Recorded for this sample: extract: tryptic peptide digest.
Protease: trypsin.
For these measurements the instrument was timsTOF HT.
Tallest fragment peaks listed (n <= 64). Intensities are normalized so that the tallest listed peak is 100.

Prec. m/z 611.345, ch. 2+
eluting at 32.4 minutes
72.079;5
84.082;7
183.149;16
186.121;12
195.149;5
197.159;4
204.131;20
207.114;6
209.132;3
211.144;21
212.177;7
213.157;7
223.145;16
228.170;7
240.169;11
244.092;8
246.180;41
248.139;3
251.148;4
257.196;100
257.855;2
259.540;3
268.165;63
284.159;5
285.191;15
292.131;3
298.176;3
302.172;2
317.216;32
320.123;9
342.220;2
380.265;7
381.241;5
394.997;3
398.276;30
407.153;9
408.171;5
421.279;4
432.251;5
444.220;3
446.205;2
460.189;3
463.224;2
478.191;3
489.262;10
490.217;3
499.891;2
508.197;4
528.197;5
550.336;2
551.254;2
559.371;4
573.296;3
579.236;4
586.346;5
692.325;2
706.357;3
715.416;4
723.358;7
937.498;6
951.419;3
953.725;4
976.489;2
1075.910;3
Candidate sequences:
1. (cam)-KVLTSFGDAVK - 75%
2. K(cam)VLTSFGDAVK - 10%
The doubt is over which residue is modified.
Precursor neutral mass: 1220.675 Da
Marked peaks (best match):
mz,ion
257.196,a2+
268.165,b2-NH3+
246.180,y2+
317.216,y3+
398.276,b3+
285.191,b2+
186.121,b1+
489.262,y5+
407.153,internal-SFGD
320.123,internal-FGD
244.092,internal-GDA
723.358,y7+
213.157,internal-VL
84.082,imm(K-NH3)
380.265,b3-H2O+
228.170,y2-H2O+
937.498,y9+
381.241,b3-NH3+
72.079,imm(V)
284.159,internal-LTS-H2O
432.251,y4+
586.346,b5+
715.416,b6-H2O+
976.489,b9+
302.172,internal-LTS